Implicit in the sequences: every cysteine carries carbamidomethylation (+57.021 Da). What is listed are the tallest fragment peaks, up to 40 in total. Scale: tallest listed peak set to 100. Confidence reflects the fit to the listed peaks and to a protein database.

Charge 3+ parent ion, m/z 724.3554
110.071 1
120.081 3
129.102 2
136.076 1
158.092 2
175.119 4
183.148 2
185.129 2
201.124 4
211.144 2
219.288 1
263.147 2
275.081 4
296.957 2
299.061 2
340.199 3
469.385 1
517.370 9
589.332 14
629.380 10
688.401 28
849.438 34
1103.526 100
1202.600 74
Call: SLNCPIFHVNADDVESVVR
Confidence in the match: 90%
Molecular formula: C93H147N27O31S; Error: -1.5 ppm; Share of listed intensity explained: 77%; Bonds covered: 6 of 18; Source protein: 2-oxoglutarate dehydrogenase, mitochondrial (CHLRE_12g537200v5, A0A2K3D581); Protein's organism: Chlamydomonas reinhardtii; Measured neutral mass: 2170.044 Da
Labelled peaks: 110.071 [imm(H)] | 120.081 [imm(F)] | 158.092 [y(1)-NH3] | 175.119 [y(1)] | 183.148 [int. PI-CO] | 201.124 [b(2)] | 211.144 [int. PI] | 275.081 [int. NC] | 589.332 [y(5)] | 688.401 [y(6)] | 1103.526 [y(10)] | 1202.600 [y(11)]

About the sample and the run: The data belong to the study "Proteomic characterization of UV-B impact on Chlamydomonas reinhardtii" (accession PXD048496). Source species: Chlamydomonas reinhardtii. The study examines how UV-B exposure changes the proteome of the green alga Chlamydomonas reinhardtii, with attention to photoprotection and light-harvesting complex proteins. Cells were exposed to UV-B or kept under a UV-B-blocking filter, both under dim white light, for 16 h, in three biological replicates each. The sample: material: cells, membrane-enriched pellet; treatment: UV-B; time: 16 h; medium: High Salt Medium. The proteins underwent trypsin digestion. Mass spectrometer: Q Exactive HF.